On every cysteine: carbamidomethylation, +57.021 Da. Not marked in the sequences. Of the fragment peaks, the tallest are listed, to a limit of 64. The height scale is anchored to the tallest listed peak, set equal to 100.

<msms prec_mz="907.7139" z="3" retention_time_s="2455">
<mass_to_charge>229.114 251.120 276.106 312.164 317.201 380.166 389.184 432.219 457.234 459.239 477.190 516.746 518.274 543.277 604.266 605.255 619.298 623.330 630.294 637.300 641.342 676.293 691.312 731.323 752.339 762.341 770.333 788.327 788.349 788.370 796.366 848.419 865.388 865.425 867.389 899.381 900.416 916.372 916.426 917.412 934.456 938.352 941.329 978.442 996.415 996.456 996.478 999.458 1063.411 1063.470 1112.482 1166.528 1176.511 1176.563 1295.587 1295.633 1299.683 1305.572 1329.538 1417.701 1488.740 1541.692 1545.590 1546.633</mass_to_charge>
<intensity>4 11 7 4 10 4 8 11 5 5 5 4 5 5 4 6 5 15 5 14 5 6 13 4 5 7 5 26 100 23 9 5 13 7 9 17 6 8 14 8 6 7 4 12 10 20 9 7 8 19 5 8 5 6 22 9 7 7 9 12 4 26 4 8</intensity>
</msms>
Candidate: MFTSGIDLMDM[Oxidation]ASELM[Oxidation]QPSGDDAAR (80%); MFTSGIDLM[Oxidation]DMASELM[Oxidation]QPSGDDAAR (15%)
The doubt is over which residue is modified.
Precursor neutral mass: 2720.120 Da
Labelled peaks, assuming the first:
251.120 a2
380.166 b3
389.184 internal-LM[Oxidation]Q
432.219 y4
604.266 y6
619.298 b6-H2O
637.300 b6
691.312 y7
752.339 b7
770.333 y8-H2O
788.349 y8
865.425 b8
899.381 y9-NH3
916.426 y9
978.442 b9-H2O
996.456 b9
1176.511 y11
1305.572 y12
1329.538 b12

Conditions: The sample was taken from Mus musculus. Conditions of this sample: run type: fraction series; material: cardiac mitochondria; extract: SDS-PAGE in-gel tryptic digest. Proteins were subjected to digestion with trypsin. What were the spectra measured on? TripleTOF 5600.